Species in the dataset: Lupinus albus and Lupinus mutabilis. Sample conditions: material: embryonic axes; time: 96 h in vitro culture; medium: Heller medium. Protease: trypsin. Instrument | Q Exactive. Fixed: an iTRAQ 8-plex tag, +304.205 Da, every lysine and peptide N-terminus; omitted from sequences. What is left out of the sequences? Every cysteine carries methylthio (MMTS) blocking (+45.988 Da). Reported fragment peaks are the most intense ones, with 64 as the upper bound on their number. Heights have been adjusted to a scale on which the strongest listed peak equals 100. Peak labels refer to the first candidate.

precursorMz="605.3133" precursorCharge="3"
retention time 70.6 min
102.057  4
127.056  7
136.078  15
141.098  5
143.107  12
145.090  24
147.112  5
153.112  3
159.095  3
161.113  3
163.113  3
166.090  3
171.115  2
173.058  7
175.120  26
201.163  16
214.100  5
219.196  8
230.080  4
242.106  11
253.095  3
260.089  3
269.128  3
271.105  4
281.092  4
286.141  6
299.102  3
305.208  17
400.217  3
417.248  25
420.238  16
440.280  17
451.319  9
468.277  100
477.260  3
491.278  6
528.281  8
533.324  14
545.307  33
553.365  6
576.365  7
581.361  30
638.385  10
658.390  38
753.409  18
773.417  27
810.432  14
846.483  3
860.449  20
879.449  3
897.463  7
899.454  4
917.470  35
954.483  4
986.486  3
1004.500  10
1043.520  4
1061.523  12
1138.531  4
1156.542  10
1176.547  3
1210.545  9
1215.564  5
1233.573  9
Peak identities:
y1: 175.120
y3: 417.248
y4: 545.307
y5: 658.390
y6: 773.417
y7: 860.449
y8: 917.470
y9: 1004.500
y10: 1061.523
y11: 1176.547
y12: 1233.573
b1: 468.277
b2: 581.361
b3: 638.385
b4: 753.409
b5: 810.432
b6: 897.463
b7: 954.483
b9: 1156.542
y3-NH3: 400.217
y4-NH3: 528.281
y8-H2O: 899.454
y9-H2O: 986.486
y10-H2O: 1043.520
y12-H2O: 1215.564
b6-H2O: 879.449
b9-H2O: 1138.531
a1: 440.280
a2: 553.365
int IG: 171.115
int GDG: 230.080
int DGS: 260.089
int IGD: 286.141
immonium Y: 136.078
Match: YIGDGSGSDLQLER 99%
PTMs: only the fixed ones; Precursor mass error: +1.1 ppm; Bond coverage: 12 of 13; Neutral mass: 1812.918 Da; Order taken from the database: L12-E13